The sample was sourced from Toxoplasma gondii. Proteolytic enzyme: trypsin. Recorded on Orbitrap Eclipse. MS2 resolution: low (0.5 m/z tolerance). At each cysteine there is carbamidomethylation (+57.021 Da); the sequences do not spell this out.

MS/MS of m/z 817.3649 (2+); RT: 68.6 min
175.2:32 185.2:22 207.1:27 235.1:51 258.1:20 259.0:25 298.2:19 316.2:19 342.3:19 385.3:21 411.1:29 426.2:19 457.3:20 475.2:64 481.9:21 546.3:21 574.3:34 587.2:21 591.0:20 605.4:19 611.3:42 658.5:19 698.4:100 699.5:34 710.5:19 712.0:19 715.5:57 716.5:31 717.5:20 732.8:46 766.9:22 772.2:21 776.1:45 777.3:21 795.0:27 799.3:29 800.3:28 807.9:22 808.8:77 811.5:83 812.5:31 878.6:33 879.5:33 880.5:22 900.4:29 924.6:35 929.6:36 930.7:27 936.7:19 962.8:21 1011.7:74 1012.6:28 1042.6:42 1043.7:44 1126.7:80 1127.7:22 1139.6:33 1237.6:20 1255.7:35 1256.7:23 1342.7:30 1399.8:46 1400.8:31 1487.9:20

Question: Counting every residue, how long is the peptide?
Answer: The peptide is 14 residues long.

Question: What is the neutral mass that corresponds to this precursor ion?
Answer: It is 1632.715 Da, since (m/z − 1.00728) × 2 gives that value.

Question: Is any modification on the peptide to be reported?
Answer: Yes, the peptide is modified: oxidation on M1.

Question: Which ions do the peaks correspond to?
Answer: 175.2 y1 | 611.3 y4 | 698.4 y5 | 811.5 y6 | 924.6 y7 | 1011.7 y8 | 1126.7 y9 | 1255.7 y10 | 1342.7 y11 | 1399.8 y12 | 235.1 b2 | 1237.6 y10-H2O | 605.4 b6-H2O | 207.1 a2 | 808.8 parent-H2O^2 | 699.5 y5 iso1 | 812.5 y6 iso1 | 1012.6 y8 iso1 | 1127.7 y9 iso1 | 1256.7 y10 iso1 | 1400.8 y12 iso1

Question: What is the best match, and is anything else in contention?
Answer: M[Oxidation]SGSEDSLLSCYIR (near certain)

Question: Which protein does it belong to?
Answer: Filamin/ABP280 repeat-containing protein (TGME49_271780, S8F1N8), residues 1252 to 1265.

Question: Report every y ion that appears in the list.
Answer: y1, y4, y5, y6, y7, y8, y9, y10, y11 and y12.

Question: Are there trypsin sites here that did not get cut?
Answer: No site was missed.

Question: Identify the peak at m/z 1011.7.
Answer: The annotation at m/z 1011.7 is y8, which stands for the last 8 residues (SLLSCYIR), charge 1+.